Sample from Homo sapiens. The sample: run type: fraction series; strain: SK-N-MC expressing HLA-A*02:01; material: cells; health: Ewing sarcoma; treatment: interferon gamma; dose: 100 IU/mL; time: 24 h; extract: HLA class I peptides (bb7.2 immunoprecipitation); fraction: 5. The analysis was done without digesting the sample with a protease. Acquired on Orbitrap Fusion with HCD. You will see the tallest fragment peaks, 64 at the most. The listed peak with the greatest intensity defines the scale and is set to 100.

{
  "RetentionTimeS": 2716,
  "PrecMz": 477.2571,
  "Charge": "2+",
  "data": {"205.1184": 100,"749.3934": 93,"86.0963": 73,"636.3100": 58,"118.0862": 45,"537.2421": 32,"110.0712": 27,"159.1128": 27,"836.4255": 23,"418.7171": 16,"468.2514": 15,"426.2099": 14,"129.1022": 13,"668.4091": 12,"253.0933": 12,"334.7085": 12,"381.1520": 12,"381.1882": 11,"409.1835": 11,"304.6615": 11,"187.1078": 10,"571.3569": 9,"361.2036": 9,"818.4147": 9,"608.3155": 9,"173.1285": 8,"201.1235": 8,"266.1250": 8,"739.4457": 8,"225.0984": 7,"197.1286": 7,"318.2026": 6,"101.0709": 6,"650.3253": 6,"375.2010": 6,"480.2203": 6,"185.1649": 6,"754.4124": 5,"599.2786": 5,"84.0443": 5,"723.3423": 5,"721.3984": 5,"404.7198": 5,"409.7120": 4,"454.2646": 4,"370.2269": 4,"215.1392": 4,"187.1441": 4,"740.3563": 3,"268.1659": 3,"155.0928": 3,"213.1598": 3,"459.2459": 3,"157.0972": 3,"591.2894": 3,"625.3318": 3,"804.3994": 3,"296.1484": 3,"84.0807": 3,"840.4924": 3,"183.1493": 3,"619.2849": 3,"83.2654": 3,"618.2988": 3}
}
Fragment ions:
- 118.09: y1
- 205.12: y2
- 318.20: y3
- 157.10: b2
- 409.18: b4
- 537.24: b5
- 636.31: b6
- 749.39: b7
- 375.20: b7²⁺
- 836.43: b8
- 418.72: b8²⁺
- 187.11: y2-H2O
- 618.30: b6-H2O
- 619.28: b6-NH3
- 818.41: b8-H2O
- 409.71: b8-H2O²⁺
- 129.10: a2
- 381.19: a4
- 608.32: a6
- 721.40: a7
- 468.25: p-H2O²⁺
- 173.13: internal IS-CO
- 185.16: internal VI-CO
- 201.12: internal IS
- 213.16: internal VI
- 225.10: internal DH-CO
- 253.09: internal DH
- 266.13: internal HQ
- 381.15: internal DHQ
- 480.22: internal VDHQ
- 84.04: imm(Q-NH3)
- 86.10: imm(L/I)
- 101.07: imm(Q)
- 110.07: imm(H)
Putative peptide: GVDHQVISV - secure, 99%
Monoisotopic mass: 952.4978 Da | Bonds covered: 6 of 8 | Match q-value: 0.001 | Protein's organism: Homo sapiens | Precursor neutral mass: 952.500 Da | Residues the ladder does not order: G1-V2, D3-H4
Probable co-eluting peptide: ITAPPSRVL [z=2] - b2 215.14, y5 571.36, y6 668.41, y7 739.45, y8 840.49